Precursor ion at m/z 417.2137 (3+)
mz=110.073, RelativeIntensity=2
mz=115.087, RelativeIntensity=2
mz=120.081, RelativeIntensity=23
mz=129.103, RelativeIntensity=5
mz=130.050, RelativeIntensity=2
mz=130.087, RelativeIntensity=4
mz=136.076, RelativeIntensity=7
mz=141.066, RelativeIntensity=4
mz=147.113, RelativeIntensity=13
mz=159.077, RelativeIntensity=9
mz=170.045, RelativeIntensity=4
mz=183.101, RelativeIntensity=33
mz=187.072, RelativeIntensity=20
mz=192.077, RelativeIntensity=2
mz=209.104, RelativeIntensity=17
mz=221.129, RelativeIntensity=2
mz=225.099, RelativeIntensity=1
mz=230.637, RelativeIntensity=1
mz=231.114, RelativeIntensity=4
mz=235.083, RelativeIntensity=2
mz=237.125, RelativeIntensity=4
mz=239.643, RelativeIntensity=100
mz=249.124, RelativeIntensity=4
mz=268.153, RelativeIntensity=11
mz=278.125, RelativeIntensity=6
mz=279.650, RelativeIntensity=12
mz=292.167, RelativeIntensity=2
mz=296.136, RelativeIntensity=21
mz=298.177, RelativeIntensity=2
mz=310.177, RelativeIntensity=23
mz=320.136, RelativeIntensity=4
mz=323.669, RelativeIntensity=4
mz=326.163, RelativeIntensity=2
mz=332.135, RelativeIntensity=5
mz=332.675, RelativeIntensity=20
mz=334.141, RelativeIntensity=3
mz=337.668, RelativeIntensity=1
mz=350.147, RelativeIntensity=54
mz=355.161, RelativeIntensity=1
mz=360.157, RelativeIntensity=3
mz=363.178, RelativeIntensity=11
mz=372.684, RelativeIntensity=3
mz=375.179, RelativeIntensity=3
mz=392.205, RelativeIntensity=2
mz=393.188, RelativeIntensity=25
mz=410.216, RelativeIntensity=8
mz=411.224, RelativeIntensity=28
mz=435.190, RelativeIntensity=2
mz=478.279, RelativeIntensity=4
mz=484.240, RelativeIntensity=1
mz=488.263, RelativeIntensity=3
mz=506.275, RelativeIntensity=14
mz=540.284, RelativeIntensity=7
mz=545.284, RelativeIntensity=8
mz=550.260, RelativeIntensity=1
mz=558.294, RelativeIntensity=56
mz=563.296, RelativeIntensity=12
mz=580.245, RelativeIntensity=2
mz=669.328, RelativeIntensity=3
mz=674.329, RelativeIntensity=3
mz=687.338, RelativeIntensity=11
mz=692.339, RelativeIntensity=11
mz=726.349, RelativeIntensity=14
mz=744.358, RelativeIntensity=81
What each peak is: y1 +K (147.113) | y2 +Y (310.177) | y3 +T (411.224) | y4 +F (558.294) | y4++ (279.650) | y5 +E (687.338) | y6 +G (744.358) | y6++ (372.684) | b2 +AH (209.104) | b3 +S (296.136) | b4 +P (393.188) | b5 +I (506.275) | b6 +G (563.296) | b7 +E (692.339) | y1-H2O (129.103) | y1-NH3 (130.087) | y2-H2O (292.167) | y4-H2O (540.284) | y5-H2O (669.328) | y6-H2O (726.349) | b3-H2O (278.125) | b4-H2O (375.179) | b5-H2O (488.263) | b6-H2O (545.284) | b7-H2O (674.329) | b7-H2O++ (337.668) | a5 (478.279) | int(GE-CO) (159.077) | int(GE) (187.072) | int(FT-CO) (221.129) | int(HS) (225.099) | int(FT-H2O) (231.114) | int(FT) (249.124) | int(SPI) (298.177) | int(GEF) (334.141) | int(GEFT) (435.190) | immonium H (110.073) | immonium F (120.081) | immonium Y (136.076)
Putative peptide: AHSPIGEFTYK (prob. 0.99)
PTMs: none
Matched intensity: 62%
From protein: E-selectin (SELE, P16581)
Protein's organism: Homo sapiens
Neutral mass: 1248.619 Da

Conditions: The sample comes from Homo sapiens. Fragmentation = HCD.